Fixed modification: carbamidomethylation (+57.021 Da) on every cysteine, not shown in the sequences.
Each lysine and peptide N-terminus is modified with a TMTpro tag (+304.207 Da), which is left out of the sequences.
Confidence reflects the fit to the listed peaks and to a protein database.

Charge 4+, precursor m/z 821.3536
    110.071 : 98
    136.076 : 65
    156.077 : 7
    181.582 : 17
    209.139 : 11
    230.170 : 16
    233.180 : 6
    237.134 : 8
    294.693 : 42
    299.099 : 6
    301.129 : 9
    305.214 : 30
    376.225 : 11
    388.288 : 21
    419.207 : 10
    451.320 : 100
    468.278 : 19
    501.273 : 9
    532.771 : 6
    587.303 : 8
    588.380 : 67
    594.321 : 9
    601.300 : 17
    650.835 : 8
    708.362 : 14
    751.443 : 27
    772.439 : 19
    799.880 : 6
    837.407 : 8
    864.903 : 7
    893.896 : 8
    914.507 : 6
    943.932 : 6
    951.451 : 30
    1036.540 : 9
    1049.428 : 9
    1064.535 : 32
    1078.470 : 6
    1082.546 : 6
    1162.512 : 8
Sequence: YGS[Phospho]NENLHVNS[Phospho]DEENDSYYHK (highly likely) or YGS[Phospho]NENLHVNSDEENDS[Phospho]YYHK (less likely)
Positional isomers that this scan does not fully resolve.
Modified residues: phosphorylation on S3 and phosphorylation on S11
Chemical formula: C122[13C]14H200N32[15N]4O54P2
Error: +0.5 ppm
Bonds covered: 8 of 20
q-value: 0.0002
Source protein: Uncharacterized protein (PF3D7_0521000, Q8I3Q2)
Position in protein: 262-282
Species: Plasmodium falciparum
Precursor neutral mass: 3281.385 Da
Ion assignments under the best match: y1 451.320; y2 588.380; y2++ 294.693; y3 751.443; y3++ 376.225; y4 914.507; y5++ 501.273; b1 468.278; b6 1049.428; b7 1162.512; y12-H3PO4++ 893.896; b3-H3PO4 594.321; b4-H3PO4 708.362; b5-H3PO4 837.407; b6-H3PO4 951.451; b7-H3PO4 1064.535; b8-H3PO4++ 601.300; b9-H3PO4++ 650.835; internal HV-CO 209.139; internal HV 237.134; internal YH 301.129; imm. H 110.071; imm. Y 136.076; tag ion 305.214

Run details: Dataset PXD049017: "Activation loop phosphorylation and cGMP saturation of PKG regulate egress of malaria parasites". The biological source of the sample is Plasmodium falciparum 3D7. Sample details: strain: 3D7; material: schizonts; treatment: compound 2 for 2 h then washout for 15 min; extract: phosphopeptides (SMOAC TiO2 and Fe-NTA), high pH reversed-phase fraction; tmt mix: PKG-GFP control, pkg T695A and pkg T695E lines (rapamycin treated), 3 biological x 2 technical replicates; fraction: 4. The peptides result from digestion with trypsin. How were the spectra acquired? On Orbitrap Eclipse, using HCD.